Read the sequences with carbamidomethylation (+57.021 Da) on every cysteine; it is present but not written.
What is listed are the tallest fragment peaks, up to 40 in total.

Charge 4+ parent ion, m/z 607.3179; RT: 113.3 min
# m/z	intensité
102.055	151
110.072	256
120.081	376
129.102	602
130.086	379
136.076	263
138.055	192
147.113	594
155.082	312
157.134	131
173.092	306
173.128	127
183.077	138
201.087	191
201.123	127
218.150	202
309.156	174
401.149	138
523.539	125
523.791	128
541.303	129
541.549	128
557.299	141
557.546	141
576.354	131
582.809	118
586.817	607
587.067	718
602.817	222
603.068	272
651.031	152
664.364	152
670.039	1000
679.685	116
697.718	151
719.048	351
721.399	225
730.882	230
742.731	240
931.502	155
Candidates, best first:
#1 EAAM[+15.9949]GQGFDRHLFALRHLAAAK | 90%
Mods: oxidation on M4 | Molecular formula: C107H168N34O29S | Intensity explained: 58% | Bond coverage: 6 of 21 | Taxon: Homo sapiens | Precursor neutral mass: 2425.242 Da
Peak identities: a1 (102.055); H immonium (110.072); F immonium (120.081); y1-H2O (129.102); y1-NH3 (130.086); y1 (147.113); a2 (173.092); b2-H2O (183.077); b2 (201.087); y2-NH3 (201.123); y2 (218.150); b4-H2O (401.149); y20++++ (557.299); y20++++ isotope (557.546); parent-H2O++++ (602.817); parent-NH3++++ (603.068); y17+++ (651.031); y18+++ (670.039); y19+++ (719.048); y20+++ (742.731)

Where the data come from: Sample species: Homo sapiens. Sample conditions: method: Q Exactive, LC-MS/MS. Digested with trypsin. Tandem mass spectra were obtained by HCD.